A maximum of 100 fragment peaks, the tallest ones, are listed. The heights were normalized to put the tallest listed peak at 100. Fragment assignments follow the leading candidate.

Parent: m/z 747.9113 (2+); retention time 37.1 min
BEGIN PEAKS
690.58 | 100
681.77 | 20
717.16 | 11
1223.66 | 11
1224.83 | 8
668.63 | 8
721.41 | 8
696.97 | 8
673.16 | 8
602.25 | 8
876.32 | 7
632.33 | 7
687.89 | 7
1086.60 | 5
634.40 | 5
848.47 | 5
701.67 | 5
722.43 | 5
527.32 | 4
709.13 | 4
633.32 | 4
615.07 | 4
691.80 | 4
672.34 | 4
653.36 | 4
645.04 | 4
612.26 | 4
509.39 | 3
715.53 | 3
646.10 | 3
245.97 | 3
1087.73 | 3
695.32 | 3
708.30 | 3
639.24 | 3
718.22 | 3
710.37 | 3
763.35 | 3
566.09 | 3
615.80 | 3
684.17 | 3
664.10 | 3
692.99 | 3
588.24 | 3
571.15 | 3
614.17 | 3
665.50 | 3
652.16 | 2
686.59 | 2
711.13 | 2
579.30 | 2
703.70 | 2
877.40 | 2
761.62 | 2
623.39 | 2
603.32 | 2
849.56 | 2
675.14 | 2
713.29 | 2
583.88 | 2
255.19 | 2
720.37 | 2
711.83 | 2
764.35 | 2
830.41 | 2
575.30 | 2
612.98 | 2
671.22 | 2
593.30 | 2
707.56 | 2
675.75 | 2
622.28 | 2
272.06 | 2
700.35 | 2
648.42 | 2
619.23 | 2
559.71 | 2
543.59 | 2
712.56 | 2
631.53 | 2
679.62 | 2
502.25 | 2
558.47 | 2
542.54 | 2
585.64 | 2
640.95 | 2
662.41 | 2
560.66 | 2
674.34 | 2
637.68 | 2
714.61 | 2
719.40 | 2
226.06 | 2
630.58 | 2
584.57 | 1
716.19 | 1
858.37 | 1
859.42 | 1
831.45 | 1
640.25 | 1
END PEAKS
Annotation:
255.19 → b2-17
602.25 → y6
603.32 → y6 isotope
681.77 → y13-18(2+) or y13-17(2+)
690.58 → y13(2+)
715.53 → y7
763.35 → b7-17
1086.60 → y11
1087.73 → y11 isotope
1223.66 → y12
1224.83 → y12 isotope
Best hit: DRHGTGRIPKTSIG
How sure: 99%
Chemical formula: C62H107N23O20
Calculated mass: 1493.8063 Da
Error: +1.2 ppm
Matched intensity: 39%
Bonds covered: 5 of 13
Protein's organism: Schizosaccharomyces pombe

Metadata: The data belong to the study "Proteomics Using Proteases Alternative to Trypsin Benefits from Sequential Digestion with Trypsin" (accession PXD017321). Derived from Schizosaccharomyces pombe OY26. Recorded for this sample: strain: oy26; material: whole cell lysate; extract: in-gel digest with AspN. Cleavage enzyme: Asp-N. MS/MS on LTQ Orbitrap Elite, fragmentation by CID. Expect fragment mass errors of up to 0.5 m/z.